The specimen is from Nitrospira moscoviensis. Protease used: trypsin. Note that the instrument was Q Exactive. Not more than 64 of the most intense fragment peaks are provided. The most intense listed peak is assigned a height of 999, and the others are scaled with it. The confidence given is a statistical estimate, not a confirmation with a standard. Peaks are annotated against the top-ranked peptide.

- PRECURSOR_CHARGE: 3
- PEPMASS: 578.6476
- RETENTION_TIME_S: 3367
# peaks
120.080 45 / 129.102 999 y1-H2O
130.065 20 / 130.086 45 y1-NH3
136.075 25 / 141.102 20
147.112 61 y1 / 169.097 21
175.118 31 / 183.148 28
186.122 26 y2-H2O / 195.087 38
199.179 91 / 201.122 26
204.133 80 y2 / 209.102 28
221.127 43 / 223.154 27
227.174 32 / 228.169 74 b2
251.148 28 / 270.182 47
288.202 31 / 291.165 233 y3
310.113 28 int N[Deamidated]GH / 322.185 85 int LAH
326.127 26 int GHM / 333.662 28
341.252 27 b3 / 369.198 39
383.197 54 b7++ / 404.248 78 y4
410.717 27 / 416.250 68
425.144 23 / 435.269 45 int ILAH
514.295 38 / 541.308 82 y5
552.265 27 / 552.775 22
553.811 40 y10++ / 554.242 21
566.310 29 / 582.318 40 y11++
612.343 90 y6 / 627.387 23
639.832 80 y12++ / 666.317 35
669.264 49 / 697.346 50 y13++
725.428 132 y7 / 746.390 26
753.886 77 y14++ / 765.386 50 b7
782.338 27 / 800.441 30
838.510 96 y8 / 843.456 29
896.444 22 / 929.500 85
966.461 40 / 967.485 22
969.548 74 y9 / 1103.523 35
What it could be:
  VKLDN[Deamidated]GHMILAHISGK, 0.99
Molecular formula: C76H128N22O22S
Precursor mass error: -4.9 ppm
Matched intensity: 67%
Cleavages seen: 14 of 15
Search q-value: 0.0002
Protein's organism: Nitrospira moscoviensis